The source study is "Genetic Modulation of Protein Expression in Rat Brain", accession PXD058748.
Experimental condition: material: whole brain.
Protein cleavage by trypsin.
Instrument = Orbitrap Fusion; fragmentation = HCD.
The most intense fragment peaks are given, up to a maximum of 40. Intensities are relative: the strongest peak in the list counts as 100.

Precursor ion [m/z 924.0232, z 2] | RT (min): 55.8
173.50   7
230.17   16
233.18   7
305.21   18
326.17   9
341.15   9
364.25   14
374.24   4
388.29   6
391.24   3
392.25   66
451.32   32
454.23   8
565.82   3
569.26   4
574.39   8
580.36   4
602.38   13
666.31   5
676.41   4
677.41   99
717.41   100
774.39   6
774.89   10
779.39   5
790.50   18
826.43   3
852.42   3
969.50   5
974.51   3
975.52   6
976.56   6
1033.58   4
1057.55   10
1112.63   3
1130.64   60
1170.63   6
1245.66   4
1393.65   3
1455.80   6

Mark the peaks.
717.41,b_4
677.41,y_3
392.25,b_1
1130.64,y_8
451.32,y_1
790.50,y_4
305.21,whole tag
364.25,a_1
602.38,b_3
1057.55,b_8
341.15,int PGGE
326.17,int PLD
574.39,a_3
454.23,int PGGEL
1170.63,b_9
1455.80,y_11
976.56,y_6
580.36,y_2
1033.58,y_7
1245.66,y_9
1112.63,y_8-H2O
565.82,y_8++

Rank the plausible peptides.
(tmtpro)-SPLDPGGELPEK(tmtpro), probability 99%

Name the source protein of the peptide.
Calmodulin-regulated spectrin-associated protein 1 (Camsap1, D3Z8E6), residues 1154 to 1165; it is shared, with other genes numbering 1.